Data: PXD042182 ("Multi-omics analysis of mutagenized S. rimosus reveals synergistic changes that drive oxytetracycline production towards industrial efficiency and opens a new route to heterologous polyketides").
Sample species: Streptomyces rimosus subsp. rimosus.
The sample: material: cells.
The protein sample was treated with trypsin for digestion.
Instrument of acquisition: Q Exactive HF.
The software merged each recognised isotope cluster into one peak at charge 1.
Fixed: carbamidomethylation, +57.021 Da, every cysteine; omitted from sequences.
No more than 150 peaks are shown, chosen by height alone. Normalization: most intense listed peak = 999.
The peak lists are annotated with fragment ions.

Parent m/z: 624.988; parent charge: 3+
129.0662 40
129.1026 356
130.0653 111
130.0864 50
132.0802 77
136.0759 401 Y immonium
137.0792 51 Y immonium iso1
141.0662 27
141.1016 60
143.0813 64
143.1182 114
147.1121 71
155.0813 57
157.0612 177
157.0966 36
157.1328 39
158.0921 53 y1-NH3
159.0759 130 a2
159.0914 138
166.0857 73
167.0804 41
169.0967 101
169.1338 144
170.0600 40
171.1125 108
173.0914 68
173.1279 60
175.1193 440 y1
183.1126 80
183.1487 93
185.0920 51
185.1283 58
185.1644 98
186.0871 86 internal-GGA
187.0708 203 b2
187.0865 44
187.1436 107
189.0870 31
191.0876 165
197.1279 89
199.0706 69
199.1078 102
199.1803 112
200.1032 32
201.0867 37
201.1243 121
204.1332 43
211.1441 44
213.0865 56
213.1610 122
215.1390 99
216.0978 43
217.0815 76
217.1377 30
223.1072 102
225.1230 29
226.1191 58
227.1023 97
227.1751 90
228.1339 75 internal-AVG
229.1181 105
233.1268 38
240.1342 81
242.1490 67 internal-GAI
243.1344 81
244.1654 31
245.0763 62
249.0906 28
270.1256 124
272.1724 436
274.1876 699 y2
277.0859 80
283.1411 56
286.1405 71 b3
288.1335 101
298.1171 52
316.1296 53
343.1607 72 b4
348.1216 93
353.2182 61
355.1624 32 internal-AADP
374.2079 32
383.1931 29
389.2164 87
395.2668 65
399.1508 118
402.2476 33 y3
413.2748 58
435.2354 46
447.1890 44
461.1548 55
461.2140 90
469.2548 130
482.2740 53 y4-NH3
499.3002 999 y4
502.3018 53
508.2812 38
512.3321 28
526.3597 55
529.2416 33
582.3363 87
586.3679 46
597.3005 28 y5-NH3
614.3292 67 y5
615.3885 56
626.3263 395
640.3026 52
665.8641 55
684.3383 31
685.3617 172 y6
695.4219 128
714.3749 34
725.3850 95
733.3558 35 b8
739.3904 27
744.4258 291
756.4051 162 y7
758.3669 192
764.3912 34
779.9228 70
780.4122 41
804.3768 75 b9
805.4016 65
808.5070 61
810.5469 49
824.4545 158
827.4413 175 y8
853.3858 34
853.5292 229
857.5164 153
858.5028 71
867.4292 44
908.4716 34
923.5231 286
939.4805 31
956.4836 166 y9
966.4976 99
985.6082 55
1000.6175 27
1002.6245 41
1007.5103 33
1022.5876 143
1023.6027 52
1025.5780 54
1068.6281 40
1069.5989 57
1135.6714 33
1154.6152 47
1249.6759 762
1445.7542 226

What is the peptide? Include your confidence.
DAVGLYGGAIEAAADPQVR 99%

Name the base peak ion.
Peak at m/z 499.3002, assigned y4: the last 4 residues (PQVR), charge 1+.